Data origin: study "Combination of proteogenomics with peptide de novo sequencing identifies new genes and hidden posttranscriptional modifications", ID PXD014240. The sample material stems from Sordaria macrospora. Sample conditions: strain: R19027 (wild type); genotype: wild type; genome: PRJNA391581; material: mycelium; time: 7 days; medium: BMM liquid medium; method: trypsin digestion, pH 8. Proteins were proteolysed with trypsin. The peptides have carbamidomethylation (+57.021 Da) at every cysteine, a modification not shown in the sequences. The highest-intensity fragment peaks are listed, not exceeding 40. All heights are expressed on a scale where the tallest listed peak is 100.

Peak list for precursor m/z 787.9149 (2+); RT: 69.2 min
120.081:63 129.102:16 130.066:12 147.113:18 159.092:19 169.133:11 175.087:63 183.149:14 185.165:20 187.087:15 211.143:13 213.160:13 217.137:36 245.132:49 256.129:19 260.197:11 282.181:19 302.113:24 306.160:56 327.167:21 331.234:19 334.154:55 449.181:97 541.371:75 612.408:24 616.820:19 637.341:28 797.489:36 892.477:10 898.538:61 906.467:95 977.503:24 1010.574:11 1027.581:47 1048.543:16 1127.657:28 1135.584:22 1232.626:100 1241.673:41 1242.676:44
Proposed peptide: FWDVETGQAPIALK (near certain, 99%)
Mods: none; Theoretical neutral mass: 1573.8140 Da; Error: +0.8 ppm; Matched intensity: 55%; Cleavages seen: 10 of 13; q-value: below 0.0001; Species: Sordaria macrospora; Measured neutral mass: 1573.815 Da; Residues the ladder does not order: F1-W2, G7-Q8, P10-I11
Fragment matches:
m/z 449.181: b3
m/z 541.371: y5
m/z 120.081: immonium F
m/z 898.538: y9
m/z 306.160: a2
m/z 334.154: b2
m/z 1027.581: y10
m/z 1242.676: y12 iso1
m/z 1241.673: y12
m/z 797.489: y8
m/z 612.408: y6
m/z 302.113: WD internal
m/z 282.181: API internal
m/z 331.234: y3
m/z 159.092: immonium W
m/z 147.113: y1
m/z 129.102: y1-H2O
m/z 183.149: PI-CO internal
m/z 211.143: PI internal
m/z 260.197: y2